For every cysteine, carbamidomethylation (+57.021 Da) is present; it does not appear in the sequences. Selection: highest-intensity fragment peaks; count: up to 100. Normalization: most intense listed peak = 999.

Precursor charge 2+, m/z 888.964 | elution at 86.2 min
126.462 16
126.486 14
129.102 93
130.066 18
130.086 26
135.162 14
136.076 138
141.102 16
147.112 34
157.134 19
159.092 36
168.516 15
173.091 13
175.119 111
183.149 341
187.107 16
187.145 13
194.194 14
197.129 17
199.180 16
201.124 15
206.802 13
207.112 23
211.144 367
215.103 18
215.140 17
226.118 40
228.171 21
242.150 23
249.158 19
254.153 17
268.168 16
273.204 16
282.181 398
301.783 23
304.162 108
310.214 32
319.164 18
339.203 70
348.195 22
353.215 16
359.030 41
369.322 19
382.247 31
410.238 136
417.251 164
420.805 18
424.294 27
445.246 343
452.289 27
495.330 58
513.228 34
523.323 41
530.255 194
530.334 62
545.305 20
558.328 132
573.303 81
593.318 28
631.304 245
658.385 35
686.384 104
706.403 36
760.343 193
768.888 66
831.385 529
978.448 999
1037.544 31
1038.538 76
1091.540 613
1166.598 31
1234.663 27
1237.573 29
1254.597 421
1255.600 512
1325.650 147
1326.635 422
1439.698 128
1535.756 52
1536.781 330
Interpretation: AGIPLAYIFAETPEER
Chance of being right: 99%
Molecular formula: C82H125N19O25 | Intensity explained: 72% | Cleavages seen: 12 of 15 | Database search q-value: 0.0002 | From protein: Protein disulfide-isomerase (SMACR_00384, A0A8S8ZR77) | Position in protein: 244-259 | Peptide ends: one end was not made by the enzyme | Order not fixed by the main ion series: A1-I3, P13-E14
Annotated peaks:
- y(1), 175.119
- y(2), 304.162
- y(4), 530.255
- y(5), 631.304
- y(6), 760.343
- y(7), 831.385
- y(8), 978.448
- y(9), 1091.540
- y(10), 1254.597
- y(11), 1325.650
- y(13), 1535.756
- b(3), 242.150
- b(4), 339.203
- b(5), 452.289
- b(6), 523.323
- b(7), 686.384
- y(4)-NH3, 513.228
- y(10)-NH3, 1237.573
- a(5), 424.294
- a(6), 495.330
- int. IP-CO, 183.149
- int. IP, 211.144
- int. GIP, 268.168
- int. PLA, 282.181
- int. PLAY, 445.246
- int. PLAYI, 558.328
- Imm-Y, 136.076
- y(10) isotope, 1255.600

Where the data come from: Organism(s): Sordaria macrospora. Mycelium ground in liquid nitrogen, buffer extraction, ethanol precipitation, trypsin or GluC digestion; fractionated peptides on Ultimate 3000 nanoLC with Q Exactive HF, or unfractionated on Orbitrap Fusion Lumos for label-free quantification and PRM; PEAKS searches. Proteins were subjected to digestion with trypsin.